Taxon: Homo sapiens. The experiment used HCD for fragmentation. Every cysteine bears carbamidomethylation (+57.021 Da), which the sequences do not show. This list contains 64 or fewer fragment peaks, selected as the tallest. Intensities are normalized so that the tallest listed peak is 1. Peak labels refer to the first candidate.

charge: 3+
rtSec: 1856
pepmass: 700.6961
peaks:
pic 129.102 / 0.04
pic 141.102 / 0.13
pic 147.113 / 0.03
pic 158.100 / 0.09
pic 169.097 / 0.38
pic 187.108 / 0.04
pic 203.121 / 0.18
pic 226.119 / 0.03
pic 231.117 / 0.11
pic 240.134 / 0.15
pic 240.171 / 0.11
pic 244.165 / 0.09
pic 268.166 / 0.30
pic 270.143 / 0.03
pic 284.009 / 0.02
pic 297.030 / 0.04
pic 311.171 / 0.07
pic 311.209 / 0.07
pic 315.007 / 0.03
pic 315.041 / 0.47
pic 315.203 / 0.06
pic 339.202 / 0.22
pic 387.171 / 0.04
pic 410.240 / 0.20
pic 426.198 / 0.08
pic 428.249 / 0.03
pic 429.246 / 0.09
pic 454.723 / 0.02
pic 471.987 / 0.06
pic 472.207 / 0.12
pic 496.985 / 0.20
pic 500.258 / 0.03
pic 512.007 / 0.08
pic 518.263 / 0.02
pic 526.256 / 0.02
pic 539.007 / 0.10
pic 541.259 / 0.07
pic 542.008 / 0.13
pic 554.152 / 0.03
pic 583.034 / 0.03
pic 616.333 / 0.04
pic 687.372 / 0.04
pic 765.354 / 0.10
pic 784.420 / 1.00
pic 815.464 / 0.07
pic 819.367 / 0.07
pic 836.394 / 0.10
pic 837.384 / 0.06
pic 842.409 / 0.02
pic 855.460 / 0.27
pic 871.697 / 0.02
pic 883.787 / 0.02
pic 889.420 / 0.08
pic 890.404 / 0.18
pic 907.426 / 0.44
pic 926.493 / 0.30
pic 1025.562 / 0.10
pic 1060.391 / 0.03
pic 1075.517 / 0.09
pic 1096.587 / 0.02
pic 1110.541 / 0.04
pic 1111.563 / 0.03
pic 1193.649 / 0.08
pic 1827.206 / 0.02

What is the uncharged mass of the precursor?
It is 2099.066 Da, since (m/z − 1.00728) × 3 gives that value.

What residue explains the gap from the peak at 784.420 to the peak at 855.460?
It works out to 71.040, which fits alanine (A) (residue mass 71.037).

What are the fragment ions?
| m/z | ion |
|---|---|
| 147.113 | y1 +K |
| 244.165 | y2 +P |
| 315.203 | y3 +A |
| 616.333 | y6 +ATE |
| 687.372 | y7 +A |
| 784.420 | y8 +P |
| 855.460 | y9 +A |
| 926.493 | y10 +A |
| 1025.562 | y11 +V |
| 1193.649 | y13 +PA |
| 226.119 | b2 +PQ |
| 426.198 | b4 +AE |
| 765.354 | b8 |
| 836.394 | b9 +A |
| 907.426 | b10 +A |
| 1075.517 | b12 +PA |
| 129.102 | y1-H2O |
| 819.367 | b9-NH3 |
| 889.420 | b10-H2O |
| 890.404 | b10-NH3 |
| 141.102 | internal PA-CO |
| 169.097 | internal PA |
| 240.134 | internal PAA |
| 268.166 | internal PAV |
| 311.171 | internal PAAA |
| 339.202 | internal APAV |
| 410.240 | internal PAVAA |
| 541.259 | internal PAATEA |

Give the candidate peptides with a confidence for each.
- PQAENGPAAAPAVAAPAATEAPK - 99%

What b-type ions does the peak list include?
b2, b4, b8, b9, b10 and b12.

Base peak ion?
At m/z 784.420: y8, corresponding to the last 8 residues (PAATEAPK), charge 1+.

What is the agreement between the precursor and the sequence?
Referenced to the computed m/z of 700.6955, the error is +0.8 ppm.